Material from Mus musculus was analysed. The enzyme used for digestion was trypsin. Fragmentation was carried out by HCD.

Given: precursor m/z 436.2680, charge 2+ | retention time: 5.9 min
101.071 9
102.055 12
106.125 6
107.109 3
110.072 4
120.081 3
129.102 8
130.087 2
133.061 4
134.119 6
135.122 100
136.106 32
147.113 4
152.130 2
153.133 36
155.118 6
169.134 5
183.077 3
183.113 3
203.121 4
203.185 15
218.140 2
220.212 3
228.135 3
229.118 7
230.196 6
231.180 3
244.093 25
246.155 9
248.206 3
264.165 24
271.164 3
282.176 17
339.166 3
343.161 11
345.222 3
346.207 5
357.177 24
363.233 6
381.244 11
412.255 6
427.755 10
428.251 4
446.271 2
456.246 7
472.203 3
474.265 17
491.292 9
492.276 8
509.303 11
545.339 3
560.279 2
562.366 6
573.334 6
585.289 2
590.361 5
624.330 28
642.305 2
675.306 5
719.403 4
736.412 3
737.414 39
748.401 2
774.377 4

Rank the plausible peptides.
K[+6.0201]LDQVEK[+6.0201]
Confidence in the match: 99%

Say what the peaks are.
y1-H2O = 135.12, y6 = 737.41, y1 = 153.13, y1-NH3 = 136.11, y5 = 624.33, int(DQ) = 244.09, int(LDQ) = 357.18, y2-H2O = 264.17, y2 = 282.18, b4-NH3 = 474.27, immonium E = 102.06, y3 = 381.24, int(DQV) = 343.16, y4 = 509.30, parent-NH3^2 = 427.76, immonium Q = 101.07, b4 = 491.29, y4-NH3 = 492.28, int(LD) = 229.12, int(LDQV) = 456.25, a5 = 562.37, b3 = 363.23, b5-NH3 = 573.33, b2-H2O = 230.20, b3-NH3 = 346.21, b5 = 590.36, b6 = 719.40, a2 = 220.21, b3-H2O = 345.22, b2-NH3 = 231.18, int(DQVE) = 472.20, b2 = 248.21, int(QV) = 228.14

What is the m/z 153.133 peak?
At m/z 153.133: y1, corresponding to the last residue (K), charge 1+.

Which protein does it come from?
ATP synthase peripheral stalk subunit OSCP, mitochondrial (Atp5po, Q9DB20), residues 54 to 60.

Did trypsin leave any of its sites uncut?
No, none.